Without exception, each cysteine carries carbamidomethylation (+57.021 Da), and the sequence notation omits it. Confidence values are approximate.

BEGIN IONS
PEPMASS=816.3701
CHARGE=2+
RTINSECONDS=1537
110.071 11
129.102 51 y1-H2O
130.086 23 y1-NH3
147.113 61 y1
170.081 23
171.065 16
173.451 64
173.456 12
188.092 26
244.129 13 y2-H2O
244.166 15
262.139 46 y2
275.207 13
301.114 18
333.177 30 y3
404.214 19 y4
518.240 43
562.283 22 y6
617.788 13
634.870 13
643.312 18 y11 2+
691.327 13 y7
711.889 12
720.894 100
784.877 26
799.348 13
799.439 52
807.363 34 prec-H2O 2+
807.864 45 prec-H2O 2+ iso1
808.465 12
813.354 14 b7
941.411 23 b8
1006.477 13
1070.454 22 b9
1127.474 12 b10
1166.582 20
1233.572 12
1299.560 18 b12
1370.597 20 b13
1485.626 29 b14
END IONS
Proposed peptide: GSSDRYFQEGTAADK (high)
Theoretical neutral mass: 1630.7223 Da | Error: +2.0 ppm | Order taken from the database: G1-D4, R5-F7

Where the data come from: Organisms in this study: Sulfurospirillum multivorans and Sulfurospirillum cavolei NBRC 109482. Proteomics of Sulfurospirillum multivorans and Sulfurospirillum cavolei to study fermentative hydrogen production. Cells were grown on pyruvate alone (fermentation) or pyruvate with fumarate as electron acceptor (respiration), and their proteomes were compared to identify the hydrogenase and enzymes involved in fermentation. Experimental condition: material: cells; extract: crude extract, short SDS gel cleanup. Digest: trypsin. Spectra from Orbitrap Fusion, fragmentation method HCD.